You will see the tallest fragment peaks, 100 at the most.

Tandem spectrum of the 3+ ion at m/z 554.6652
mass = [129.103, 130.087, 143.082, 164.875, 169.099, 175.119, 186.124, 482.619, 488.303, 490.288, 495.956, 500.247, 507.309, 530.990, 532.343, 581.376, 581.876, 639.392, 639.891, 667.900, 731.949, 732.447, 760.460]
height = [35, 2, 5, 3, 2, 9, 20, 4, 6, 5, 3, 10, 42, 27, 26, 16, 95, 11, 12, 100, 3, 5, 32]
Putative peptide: AAGKGDVPTKRPPVLR
Estimated confidence: firm
Formula: C73H128N24O20; Precursor mass error: +0.1 ppm; Matched intensity: 89%; Backbone bonds with an ion: 9 of 15; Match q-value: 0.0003; Precursor neutral mass: 1660.974 Da; Stretches of unproven order: P8-R11, P12-L15
What each peak is:
| m/z | ion |
|---|---|
| 143.08 | b2 |
| 175.12 | y1 |
| 186.12 | internal GK |
| 488.30 | y13³⁺ |
| 500.25 | b6 |
| 507.31 | y14³⁺ |
| 530.99 | y15³⁺ |
| 532.34 | y9²⁺ |
| 581.38 | y5 |
| 581.88 | y10²⁺ |
| 639.39 | y11²⁺ |
| 639.89 | y11²⁺ iso1 |
| 667.90 | y12²⁺ |
| 731.95 | y13²⁺ |
| 732.45 | y13²⁺ iso1 |
| 760.46 | y14²⁺ |

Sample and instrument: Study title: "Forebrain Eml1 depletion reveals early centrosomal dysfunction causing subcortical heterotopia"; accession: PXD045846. Species: Mus musculus. Neuro2A cells transfected with BioID constructs, biotin (0.05 mM) overnight, lysis, streptavidin bead enrichment, on-bead reduction, alkylation and trypsin digestion, C18 StageTip cleanup, LC-MS/MS on Q Exactive. Sample details: strain: Neuro2A; material: cells; genotype: BioID-EML1 wild type; treatment: biotin; dose: 0.05 mM; extract: streptavidin pull-down of biotinylated proteins. Enzymatic digestion was performed using trypsin. Fragmentation: HCD; instrument: Q Exactive.